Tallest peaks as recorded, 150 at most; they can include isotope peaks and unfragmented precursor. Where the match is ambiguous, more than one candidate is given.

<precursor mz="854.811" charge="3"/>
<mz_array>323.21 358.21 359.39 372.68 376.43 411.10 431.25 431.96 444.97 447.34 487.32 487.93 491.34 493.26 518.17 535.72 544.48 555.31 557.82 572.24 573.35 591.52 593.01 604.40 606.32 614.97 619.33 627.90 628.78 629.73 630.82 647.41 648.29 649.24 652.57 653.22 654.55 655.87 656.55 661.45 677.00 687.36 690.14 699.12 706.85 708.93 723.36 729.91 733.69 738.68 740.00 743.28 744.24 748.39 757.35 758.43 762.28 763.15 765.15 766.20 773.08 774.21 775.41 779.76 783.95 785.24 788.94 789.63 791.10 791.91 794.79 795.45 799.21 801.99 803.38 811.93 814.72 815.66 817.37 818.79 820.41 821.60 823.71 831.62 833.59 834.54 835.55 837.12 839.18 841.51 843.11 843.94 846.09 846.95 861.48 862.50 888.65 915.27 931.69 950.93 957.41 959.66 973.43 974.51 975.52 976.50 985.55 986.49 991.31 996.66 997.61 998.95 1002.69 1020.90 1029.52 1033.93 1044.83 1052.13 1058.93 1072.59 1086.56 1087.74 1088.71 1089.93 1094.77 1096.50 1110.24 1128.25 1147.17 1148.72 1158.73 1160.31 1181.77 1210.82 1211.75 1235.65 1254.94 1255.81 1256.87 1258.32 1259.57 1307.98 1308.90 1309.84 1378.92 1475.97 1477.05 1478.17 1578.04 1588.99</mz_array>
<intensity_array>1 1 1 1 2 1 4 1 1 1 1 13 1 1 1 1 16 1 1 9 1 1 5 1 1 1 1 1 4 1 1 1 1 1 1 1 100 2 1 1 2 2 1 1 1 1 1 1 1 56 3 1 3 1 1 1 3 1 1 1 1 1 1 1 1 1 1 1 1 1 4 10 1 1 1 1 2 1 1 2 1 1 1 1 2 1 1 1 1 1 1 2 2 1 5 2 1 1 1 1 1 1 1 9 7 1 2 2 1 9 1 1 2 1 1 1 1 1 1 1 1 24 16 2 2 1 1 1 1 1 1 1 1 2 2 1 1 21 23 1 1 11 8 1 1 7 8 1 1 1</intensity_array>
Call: [TMT6plex]-SDGDTGVILPAPPQPIQEAAK[TMT6plex], firm
Molecular formula: C108[13C]8H190N26[15N]2O36 | Theoretical neutral mass: 2561.4107 Da | Explained intensity: 66% | Bond coverage: 6 of 20 | Source protein: Dead deah box helicase (PAPYR_3135, A0ABQ8UQE9) | Protein positions: 2899-2919 | Observed mass: 2561.411 Da | Stretches of unproven order: S1-V7, P12-A20
Marked peaks: y1 (376.43); y10 (1307.98); y10²⁺ (654.55); y12 (1475.97); y12²⁺ (738.68); y13²⁺ (795.45); b7 (861.48); b8 (974.51); b8²⁺ (487.93); b9 (1087.74); b9²⁺ (544.48); b10²⁺ (593.01); b11 (1255.81); b11²⁺ (628.78); b7 13C (862.50); b8 13C (975.52); b9 13C (1088.71); y10 13C (1308.90); y12 13C (1477.05)

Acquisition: Material from Paratrimastix pyriformis was analysed. Sample conditions: material: cells; tmt channels: differential centrifugation subcellular fractions (LOPIT). The digestion used trypsin. The mass spectrometer used was Orbitrap Fusion, with CID as the fragmentation method. Low-resolution MS/MS; allow 0.5 m/z on fragment masses.